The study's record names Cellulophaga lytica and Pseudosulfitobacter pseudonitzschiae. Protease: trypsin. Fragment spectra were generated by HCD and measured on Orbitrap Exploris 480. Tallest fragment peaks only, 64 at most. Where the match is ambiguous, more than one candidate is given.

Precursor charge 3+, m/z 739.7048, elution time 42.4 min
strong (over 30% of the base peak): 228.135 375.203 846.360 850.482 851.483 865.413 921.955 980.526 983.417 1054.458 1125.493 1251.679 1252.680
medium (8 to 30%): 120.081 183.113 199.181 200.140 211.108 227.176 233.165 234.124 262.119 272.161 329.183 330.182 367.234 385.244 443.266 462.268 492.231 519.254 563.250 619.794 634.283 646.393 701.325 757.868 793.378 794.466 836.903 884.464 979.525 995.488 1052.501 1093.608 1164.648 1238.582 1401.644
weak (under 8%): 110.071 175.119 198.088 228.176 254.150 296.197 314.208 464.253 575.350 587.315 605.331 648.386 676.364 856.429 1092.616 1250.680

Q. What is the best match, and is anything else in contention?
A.
1) LNFLGSALYIAAHPDDENTR 0.99

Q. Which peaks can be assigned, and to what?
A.
ion	m/z
b2	228.135
y7	846.360
y16²⁺	865.413
b3	375.203
y10	1125.493
y8	983.417
y17²⁺	921.955
y9	1054.458
y18²⁺	995.488
y11	1238.582
b9	979.525
imm. F	120.081
y12²⁺	701.325
y15²⁺	836.903
y12	1401.644
y13²⁺	757.868
b2-NH3	211.108
y4	519.254
y14²⁺	793.378
y11²⁺	619.794
y10²⁺	563.250
y5	634.283
int(SAL)	272.161
int(NF-CO)	234.124
y19²⁺	1052.501
a2	200.140
int(LGSA)	329.183
int(NF)	262.119
b10	1092.616
y1	175.119
imm. H	110.071
int(SAL-H2O)	254.150

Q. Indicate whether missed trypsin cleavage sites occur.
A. It has none.

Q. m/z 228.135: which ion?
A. That's b2 at m/z 228.135, in other words the first 2 residues (LN), charge 1+.

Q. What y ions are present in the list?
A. y1, y4, y5, y7, y8, y9, y10, y11, y12, y13, y14, y15, y16, y17, y18 and y19.

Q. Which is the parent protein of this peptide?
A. LmbE family protein (Celly_3156, F0RE18, Cellulophaga lytica), residues 38 to 57.